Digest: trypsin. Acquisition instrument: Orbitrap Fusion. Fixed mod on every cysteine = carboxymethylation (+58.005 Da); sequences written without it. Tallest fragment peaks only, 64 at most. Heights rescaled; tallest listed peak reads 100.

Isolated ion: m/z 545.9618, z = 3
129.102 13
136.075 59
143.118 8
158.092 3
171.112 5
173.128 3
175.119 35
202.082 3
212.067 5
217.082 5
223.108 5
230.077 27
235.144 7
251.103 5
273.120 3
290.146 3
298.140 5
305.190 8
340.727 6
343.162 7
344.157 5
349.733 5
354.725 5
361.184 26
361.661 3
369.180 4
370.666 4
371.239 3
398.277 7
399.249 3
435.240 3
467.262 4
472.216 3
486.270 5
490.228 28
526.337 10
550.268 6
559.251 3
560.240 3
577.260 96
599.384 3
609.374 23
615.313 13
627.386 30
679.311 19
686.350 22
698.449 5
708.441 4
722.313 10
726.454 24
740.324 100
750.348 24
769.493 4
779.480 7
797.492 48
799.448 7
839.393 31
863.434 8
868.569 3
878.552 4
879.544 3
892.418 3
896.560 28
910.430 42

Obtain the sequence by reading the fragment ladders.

With a charge of 3+, the precursor at m/z 545.9618 amounts to 1634.864 Da as a neutral molecule.

From the C-terminus, the y series, with water plus one proton (19.018) as its origin:
y1 175.119: +156.101 = R
y2 290.146: +115.027 = D
y3 361.184: +71.038 = A
y4 490.228: +129.044 = E
y5 577.260: +87.032 = S
y6 740.324: +163.064 = Y
y7 839.393: +99.069 = V
y8 910.430: +71.037 = A
Spacing between the final y ion and MH+: 725.44 = a gap of unknown composition

Reading from the N-terminal end, the b series starts at a proton (1.007):
b? 398.277: +397.270 = a gap of unknown composition
b? 526.337: +128.060 = Q
b? 627.386: +101.049 = T
b? 726.454: +99.068 = V
b? 797.492: +71.038 = A
b? 896.560: +99.068 = V

Together the steps give <gap 397.270>QTVAVYSEADR, with each open stretch written as its mass.

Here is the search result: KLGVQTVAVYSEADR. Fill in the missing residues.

397.270 = KLGV (calculated 397.269)
The peptide's calculated mass is 1634.863 Da.

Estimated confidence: 0.99
Annotated peaks: [(136.075, "immonium Y"), (143.118, "int(LG-CO)"), (158.092, "y(1)-NH3"), (171.112, "int(LG)"), (175.119, "y(1)"), (217.082, "int(SE)"), (223.108, "int(YS-CO)"), (251.103, "int(YS)"), (273.120, "y(2)-NH3"), (290.146, "y(2)"), (305.190, "b(6)-H2O²⁺"), (344.157, "y(3)-NH3"), (354.725, "b(7)-H2O²⁺"), (361.184, "y(3)"), (361.661, "y(6)-H2O²⁺"), (370.666, "y(6)²⁺"), (398.277, "b(4)"), (399.249, "b(8)²⁺"), (472.216, "y(4)-H2O"), (490.228, "y(4)"), (526.337, "b(5)"), (559.251, "y(5)-H2O"), (577.260, "y(5)"), (609.374, "b(6)-H2O"), (627.386, "b(6)"), (708.441, "b(7)-H2O"), (722.313, "y(6)-H2O"), (726.454, "b(7)"), (740.324, "y(6)"), (769.493, "a(8)"), (779.480, "b(8)-H2O"), (797.492, "b(8)"), (839.393, "y(7)"), (868.569, "a(9)"), (878.552, "b(9)-H2O"), (892.418, "y(8)-H2O"), (896.560, "b(9)"), (910.430, "y(8)")]
Probably mixed in: DNLAEDIM(ox)R, charge 2, m/z 546.75; its peaks: b(2) 230.077, b(3) 343.162, y(3) 435.240, y(4) 550.268, y(5) 679.311, y(6) 750.348, y(7) 863.434